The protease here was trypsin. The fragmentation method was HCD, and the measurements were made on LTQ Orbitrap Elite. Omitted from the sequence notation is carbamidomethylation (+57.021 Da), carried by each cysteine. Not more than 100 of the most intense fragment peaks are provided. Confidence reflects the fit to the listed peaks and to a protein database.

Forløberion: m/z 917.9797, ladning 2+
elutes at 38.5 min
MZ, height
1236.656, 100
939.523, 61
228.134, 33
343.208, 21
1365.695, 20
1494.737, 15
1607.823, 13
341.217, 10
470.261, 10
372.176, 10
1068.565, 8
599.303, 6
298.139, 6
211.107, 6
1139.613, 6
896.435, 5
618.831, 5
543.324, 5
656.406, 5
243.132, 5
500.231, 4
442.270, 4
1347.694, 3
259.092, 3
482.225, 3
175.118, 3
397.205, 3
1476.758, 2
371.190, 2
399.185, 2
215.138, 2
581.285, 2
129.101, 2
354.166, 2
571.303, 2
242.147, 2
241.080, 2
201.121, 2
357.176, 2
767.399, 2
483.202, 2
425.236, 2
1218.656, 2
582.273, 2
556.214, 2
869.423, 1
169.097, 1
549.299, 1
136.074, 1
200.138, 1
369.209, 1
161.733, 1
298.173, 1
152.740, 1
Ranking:
1) VQLEEPAEPGEITVPAR | 0.99
Modifications: none
Calculated mass: 1833.9472 Da
Backbone bonds with an ion: 11 of 16
Neutral mass: 1833.945 Da
Residues whose order the peaks leave open: V1-Q2, P9-E11, T13-V14, P15-A16
Peak identities: int(PA) 169.10; y1 175.12; a2 200.14; b2-NH3 211.11; int(IT) 215.14; b2 228.13; int(EE-H2O) 241.08; int(QL) 242.15; int(LE) 243.13; int(EE) 259.09; int(EPA) 298.14; int(TVP) 298.17; b3 341.22; y3 343.21; int(LEE-H2O) 354.17; int(TVPA) 369.21; int(QLE) 371.19; int(LEE) 372.18; int(PGEI) 397.21; b4 470.26; int(QLEE) 500.23; y5 543.32; a5 571.30; b5-NH3 582.27; b5 599.30; y12++ 618.83; y6 656.41; b7 767.40; b8 896.44; y9 939.52; y10 1068.57; y11 1139.61; y12 1236.66; y13-H2O 1347.69; y13 1365.70; y14 1494.74; y15 1607.82